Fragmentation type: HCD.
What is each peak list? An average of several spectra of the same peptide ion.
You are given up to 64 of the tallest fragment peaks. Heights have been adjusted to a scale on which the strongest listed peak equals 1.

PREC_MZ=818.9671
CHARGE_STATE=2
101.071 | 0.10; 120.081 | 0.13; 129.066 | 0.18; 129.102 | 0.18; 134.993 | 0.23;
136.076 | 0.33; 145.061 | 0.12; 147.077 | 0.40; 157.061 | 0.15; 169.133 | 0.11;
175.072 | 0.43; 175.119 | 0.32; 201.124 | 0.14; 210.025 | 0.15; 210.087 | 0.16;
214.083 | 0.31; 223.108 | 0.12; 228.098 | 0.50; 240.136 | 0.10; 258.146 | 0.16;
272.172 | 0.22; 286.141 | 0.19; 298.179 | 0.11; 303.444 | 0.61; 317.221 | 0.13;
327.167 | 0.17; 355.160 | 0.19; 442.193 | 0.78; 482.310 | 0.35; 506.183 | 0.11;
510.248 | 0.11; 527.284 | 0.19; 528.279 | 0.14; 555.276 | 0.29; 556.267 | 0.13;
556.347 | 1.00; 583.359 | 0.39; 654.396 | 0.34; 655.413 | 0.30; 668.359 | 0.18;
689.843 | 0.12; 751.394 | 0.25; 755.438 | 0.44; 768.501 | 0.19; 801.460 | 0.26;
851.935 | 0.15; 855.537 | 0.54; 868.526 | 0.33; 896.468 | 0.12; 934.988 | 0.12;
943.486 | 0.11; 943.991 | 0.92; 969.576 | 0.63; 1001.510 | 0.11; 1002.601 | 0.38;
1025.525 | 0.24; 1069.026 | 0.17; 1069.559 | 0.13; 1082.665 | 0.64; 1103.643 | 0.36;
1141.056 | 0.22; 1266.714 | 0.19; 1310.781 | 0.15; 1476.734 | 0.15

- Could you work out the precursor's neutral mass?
  Mass (neutral) 1635.920 Da, computed as (m/z − 1.00728) × 2.

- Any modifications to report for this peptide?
  Yes, the peptide is modified: acetylation on the N-terminus.

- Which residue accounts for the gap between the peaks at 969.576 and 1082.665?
  The separation is 113.089, consistent with leucine or isoleucine (L/I) at residue mass 113.084.

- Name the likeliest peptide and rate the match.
  [Acetyl]-ANVDILTLTATPIPR
Posterior probability: 99%

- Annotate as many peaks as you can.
  175.119 y1
272.172 y2
482.310 y4
583.359 y5
654.396 y6
755.438 y7
868.526 y8
969.576 y9
1082.665 y10
1310.781 y12
228.098 b2
327.167 b3
442.193 b4
555.276 b5
668.359 b6
210.087 b2-H2O
751.394 b7-H2O
527.284 a5
528.279 a5 M+1

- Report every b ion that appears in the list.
  b2, b3, b4, b5 and b6.

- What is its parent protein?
  Transcription-repair-coupling factor (mfd, P30958), residues 747 to 761.

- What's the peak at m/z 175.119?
  The peak at m/z 175.119 belongs to y1, i.e. the last residue (R), charge 1+.